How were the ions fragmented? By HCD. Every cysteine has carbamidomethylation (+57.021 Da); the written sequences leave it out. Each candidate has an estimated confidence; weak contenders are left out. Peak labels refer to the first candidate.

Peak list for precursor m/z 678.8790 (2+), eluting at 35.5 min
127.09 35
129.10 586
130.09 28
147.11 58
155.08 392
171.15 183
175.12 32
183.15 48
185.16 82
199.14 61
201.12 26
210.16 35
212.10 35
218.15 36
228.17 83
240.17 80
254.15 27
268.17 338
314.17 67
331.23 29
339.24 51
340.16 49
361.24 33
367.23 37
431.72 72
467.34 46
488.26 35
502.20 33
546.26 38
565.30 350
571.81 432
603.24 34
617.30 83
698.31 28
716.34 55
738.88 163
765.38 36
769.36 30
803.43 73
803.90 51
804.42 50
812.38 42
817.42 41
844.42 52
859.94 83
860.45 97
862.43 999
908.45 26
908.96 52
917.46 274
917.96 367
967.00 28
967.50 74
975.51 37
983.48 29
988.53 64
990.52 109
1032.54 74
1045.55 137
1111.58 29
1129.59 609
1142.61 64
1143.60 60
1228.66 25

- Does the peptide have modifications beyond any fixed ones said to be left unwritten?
  No modification to report.

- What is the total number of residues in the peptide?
  Residue count: 13.

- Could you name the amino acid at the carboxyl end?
  Lysine, written K.

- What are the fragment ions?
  {"862.43": "y8", "1129.59": "y11", "129.10": "y1-18", "565.30": "y11^2", "268.17": "int PGI", "228.17": "b2", "1032.54": "y10", "431.72": "y8^2", "147.11": "y1", "844.42": "y8-18", "367.23": "int VPGI", "975.51": "y9", "765.38": "y7", "488.26": "y9^2", "210.16": "b2-18", "603.24": "int PSGMET", "502.20": "int PSGME", "361.24": "y3", "1111.58": "y11-18", "130.09": "y1-17", "254.15": "int VPG", "1228.66": "y12"}

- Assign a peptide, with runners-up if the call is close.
  #1 KVPGIPSGMETLK (99%)

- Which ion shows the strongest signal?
  Peak at m/z 862.43, assigned y8: the last 8 residues (PSGMETLK), charge 1+.

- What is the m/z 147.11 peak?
  Peak at m/z 147.11, assigned y1: the last residue (K), charge 1+.

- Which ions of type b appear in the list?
  b2.